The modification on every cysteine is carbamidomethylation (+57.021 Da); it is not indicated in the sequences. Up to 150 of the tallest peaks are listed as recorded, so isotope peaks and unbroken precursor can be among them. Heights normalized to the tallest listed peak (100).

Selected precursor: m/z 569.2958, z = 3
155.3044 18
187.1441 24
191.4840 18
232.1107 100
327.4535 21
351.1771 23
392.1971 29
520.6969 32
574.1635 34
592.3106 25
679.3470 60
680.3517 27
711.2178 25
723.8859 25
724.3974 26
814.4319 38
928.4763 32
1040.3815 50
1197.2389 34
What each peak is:
y3 +NMK	392.1971
y5 +SL	592.3106
y6 +S	679.3470
y13²⁺	723.8859
b6²⁺	351.1771
b7 +L	814.4319
b8 +N	928.4763
a2	232.1107
y6 M+1	680.3517
Peptide: CVSRPTLNVSSLNMK
Match confidence: 0.99
Modified residues: only the fixed ones
Formula: C70H124N22O23S2
Error: +0.3 ppm
Explained intensity: 56%
Bond coverage: 7 of 14
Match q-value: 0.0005

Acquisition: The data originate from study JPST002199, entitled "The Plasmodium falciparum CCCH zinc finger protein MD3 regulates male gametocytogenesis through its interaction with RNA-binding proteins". Recorded for this sample: organism: Plasmodium falciparum. Cleavage enzyme: trypsin. Frag. method: HCD.